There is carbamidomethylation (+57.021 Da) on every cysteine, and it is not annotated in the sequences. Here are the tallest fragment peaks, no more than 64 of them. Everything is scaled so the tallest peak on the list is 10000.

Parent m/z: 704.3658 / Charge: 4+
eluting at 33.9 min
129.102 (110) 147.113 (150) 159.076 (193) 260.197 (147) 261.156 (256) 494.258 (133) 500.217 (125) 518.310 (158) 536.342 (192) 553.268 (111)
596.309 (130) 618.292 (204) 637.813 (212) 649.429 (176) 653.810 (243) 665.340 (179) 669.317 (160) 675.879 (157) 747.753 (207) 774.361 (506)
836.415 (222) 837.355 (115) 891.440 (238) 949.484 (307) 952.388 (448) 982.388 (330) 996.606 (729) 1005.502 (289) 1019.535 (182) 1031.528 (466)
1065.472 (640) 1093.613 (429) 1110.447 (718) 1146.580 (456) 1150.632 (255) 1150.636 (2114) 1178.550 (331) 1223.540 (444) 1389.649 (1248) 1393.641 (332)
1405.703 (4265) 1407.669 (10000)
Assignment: SADGDEGGRHQLIGATVGSDNKLYIIK (confidence 90%)
Modifications: none
Elemental formula: C120H196N36O42
Protein: Oxygen-evolving enhancer protein 2, chloroplastic (PSBP, P11471)
Taxon: Chlamydomonas reinhardtii
Observed mass: 2813.434 Da
Fragment ions: 129.102 (y1-H2O), 147.113 (y1), 159.076 (b2), 260.197 (y2), 536.342 (y4), 649.429 (y5), 675.879 (y12 2+), 774.361 (b16-H2O 2+), 982.388 (b10), 1093.613 (y9), 1110.447 (b11), 1150.636 (y10), 1223.540 (b12), 1393.641 (b14)

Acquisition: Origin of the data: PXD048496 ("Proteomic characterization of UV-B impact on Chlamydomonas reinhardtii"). Species of origin: Chlamydomonas reinhardtii. Sample details: material: cells, membrane-enriched pellet; treatment: UV-B; time: 16 h; medium: High Salt Medium. Proteins were cut into peptides with trypsin. Which instrument? Q Exactive HF.